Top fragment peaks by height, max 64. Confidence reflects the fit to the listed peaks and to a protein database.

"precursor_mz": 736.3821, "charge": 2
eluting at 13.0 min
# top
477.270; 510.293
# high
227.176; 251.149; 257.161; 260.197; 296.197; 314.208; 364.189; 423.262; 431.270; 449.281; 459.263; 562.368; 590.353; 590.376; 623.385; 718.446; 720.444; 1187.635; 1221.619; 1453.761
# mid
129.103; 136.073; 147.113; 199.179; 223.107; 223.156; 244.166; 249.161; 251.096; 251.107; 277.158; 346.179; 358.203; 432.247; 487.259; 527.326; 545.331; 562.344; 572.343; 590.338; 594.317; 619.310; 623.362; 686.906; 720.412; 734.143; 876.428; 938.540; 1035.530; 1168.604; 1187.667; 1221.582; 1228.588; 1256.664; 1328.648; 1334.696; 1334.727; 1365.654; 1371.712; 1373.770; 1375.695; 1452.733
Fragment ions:
- 129.103: y1-H2O
- 147.113: y1
- 223.156: a2
- 244.166: y2
- 251.149: b2
- 358.203: y3
- 487.259: y4
- 1035.530: y9
- 1221.619: y11
- 1228.588: b11
- 1334.696: y12
Shortlist: {"HLSVSNFTVENPK": "90%"}
PTMs: none
Calculated monoisotopic mass: 1470.7467 Da
Mass error: +2.0 ppm
Matched intensity: 11%
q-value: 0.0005
Neutral mass: 1470.750 Da

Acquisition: The protease used was trypsin. For these measurements the instrument was Q Exactive HF.